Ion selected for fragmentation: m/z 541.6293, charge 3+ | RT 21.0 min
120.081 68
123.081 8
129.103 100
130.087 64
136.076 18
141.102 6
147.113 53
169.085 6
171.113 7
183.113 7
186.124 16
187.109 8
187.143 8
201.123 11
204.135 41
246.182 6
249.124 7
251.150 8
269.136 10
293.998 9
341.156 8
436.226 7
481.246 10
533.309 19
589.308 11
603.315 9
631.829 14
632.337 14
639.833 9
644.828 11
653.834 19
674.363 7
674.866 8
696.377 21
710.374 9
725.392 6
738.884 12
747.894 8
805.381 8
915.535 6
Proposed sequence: EVRGFTDRMITLGK [almost certain, 99%]
Mods: none | Formula: C70H119N21O21S | Precursor mass error: +3.1 ppm | Explained intensity: 68% | Neutral mass: 1621.866 Da
Identified fragments:
mz,ion
147.113,y1
204.135,y2
589.308,b5
805.381,b7
481.246,b8(2+)
603.315,b10(2+)
653.834,b11(2+)
710.374,b12(2+)
738.884,b13(2+)
129.103,y1-H2O
130.087,y1-NH3
186.124,y2-H2O
187.109,y2-NH3
644.828,b11-H2O(2+)
201.123,a2
171.113,int LG
249.124,int FT
120.081,imm. F

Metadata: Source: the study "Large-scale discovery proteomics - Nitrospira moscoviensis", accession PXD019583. This one is from Nitrospira moscoviensis. Enzyme: trypsin. Instrument: Q Exactive.